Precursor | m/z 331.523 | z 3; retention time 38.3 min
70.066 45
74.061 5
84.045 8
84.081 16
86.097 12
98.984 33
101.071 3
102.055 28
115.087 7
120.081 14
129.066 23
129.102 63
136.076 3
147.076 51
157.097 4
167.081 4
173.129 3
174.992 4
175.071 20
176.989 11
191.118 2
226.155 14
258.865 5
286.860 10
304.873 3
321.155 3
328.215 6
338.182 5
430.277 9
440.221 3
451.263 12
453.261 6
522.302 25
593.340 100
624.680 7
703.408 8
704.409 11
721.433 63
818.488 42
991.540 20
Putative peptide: SSPKAALRY
ID confidence: 0.99
Modifications: none
Elemental formula: C44H73N13O13
Theoretical neutral mass: 991.5451 Da
Matched intensity: 60%
Backbone bonds with an ion: 7 of 8
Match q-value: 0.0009
From protein: Coatomer subunit gamma-1 (COPG1, Q9Y678)
Species: Homo sapiens
Precursor neutral mass: 991.547 Da
Stretches of unproven order: R8-Y9
Fragment annotation:
70.066 45 immonium P
74.061 5 unknown
84.045 8 unknown
84.081 16 immonium K-NH3
86.097 12 immonium L/I
98.984 33 unknown
101.071 3 unknown
102.055 28 unknown
115.087 7 unknown
120.081 14 unknown
129.066 23 unknown
129.102 63 unknown
136.076 3 immonium Y
147.076 51 a2
157.097 4 unknown
167.081 4 unknown
173.129 3 unknown
174.992 4 unknown
175.071 20 b2
176.989 11 unknown
191.118 2 unknown
226.155 14 PK internal
258.865 5 unknown
286.860 10 unknown
304.873 3 unknown
321.155 3 y2-NH3
328.215 6 unknown
338.182 5 y2
430.277 9 unknown
440.221 3 unknown
451.263 12 y3
453.261 6 y8^2
522.302 25 y4
593.340 100 y5
624.680 7 unknown
703.408 8 unknown
704.409 11 y6-NH3
721.433 63 y6
818.488 42 y7
991.540 20 unknown

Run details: Species: Homo sapiens. Conditions of this sample: extract: MHC class I immunoprecipitated peptides. The peptides were not produced by a protease digestion step. Data were collected on orbitrap.